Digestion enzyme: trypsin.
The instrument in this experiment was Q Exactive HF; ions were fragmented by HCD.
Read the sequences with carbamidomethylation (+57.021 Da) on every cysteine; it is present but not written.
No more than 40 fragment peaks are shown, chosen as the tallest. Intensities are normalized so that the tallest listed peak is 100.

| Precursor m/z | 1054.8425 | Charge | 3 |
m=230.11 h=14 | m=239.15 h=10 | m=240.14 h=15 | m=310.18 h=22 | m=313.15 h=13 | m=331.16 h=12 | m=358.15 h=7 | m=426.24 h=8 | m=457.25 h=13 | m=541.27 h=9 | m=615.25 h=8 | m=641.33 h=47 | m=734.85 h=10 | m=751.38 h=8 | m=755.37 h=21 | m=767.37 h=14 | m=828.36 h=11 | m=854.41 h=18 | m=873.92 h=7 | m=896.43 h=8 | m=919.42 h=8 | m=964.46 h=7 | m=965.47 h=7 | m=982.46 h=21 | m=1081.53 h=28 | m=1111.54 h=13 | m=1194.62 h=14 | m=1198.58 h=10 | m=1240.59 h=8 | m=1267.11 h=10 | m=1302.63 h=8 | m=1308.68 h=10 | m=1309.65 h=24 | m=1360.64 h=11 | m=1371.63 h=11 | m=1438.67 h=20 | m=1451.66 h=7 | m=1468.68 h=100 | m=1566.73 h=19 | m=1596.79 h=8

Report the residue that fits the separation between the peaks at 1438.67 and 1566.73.
The residue matching the gap of 128.06 is glutamine (Q), residue mass 128.06.

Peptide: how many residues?
The peptide has 28 residues.

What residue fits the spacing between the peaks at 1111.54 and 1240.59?
The match is glutamate (E): gap 129.05, residue mass 129.04.

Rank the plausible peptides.
SAATLDAHSQVLDEQKPMEEQVNPSFYK
Posterior probability: 99%

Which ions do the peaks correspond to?
1468.68 [y12], 641.33 [y5], 1081.53 [b11], 1309.65 [b13], 310.18 [y2], 982.46 [b10], 755.37 [y6], 1438.67 [b14], 1566.73 [b15], 854.41 [b9], 767.37 [b8], 1194.62 [b12], 230.11 [b3], 313.15 [b4-H2O], 1111.54 [y9], 457.25 [y3], 331.16 [b4], 1371.63 [y11], 734.85 [y12^2+], 1267.11 [y21^2+], 1198.58 [y20^2+], 541.27 [b11^2+], 426.24 [b5-H2O], 1240.59 [y10], 1596.79 [y13], 896.43 [b17^2+], 1302.63 [y22^2+], 1451.66 [y12-NH3], 964.46 [b10-H2O], 965.47 [y8-NH3]

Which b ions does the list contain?
b3, b4, b8, b9, b10, b11, b12, b13, b14, b15 and b17.

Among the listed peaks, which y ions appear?
y2, y3, y5, y6, y9, y10, y11, y12, y13, y20, y21 and y22.

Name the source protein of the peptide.
Glutamate dehydrogenase (gdh-1, Q23621, Caenorhabditis elegans), residues 18 to 45.

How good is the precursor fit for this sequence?
Calculated m/z: 1054.8398; error: +2.6 ppm.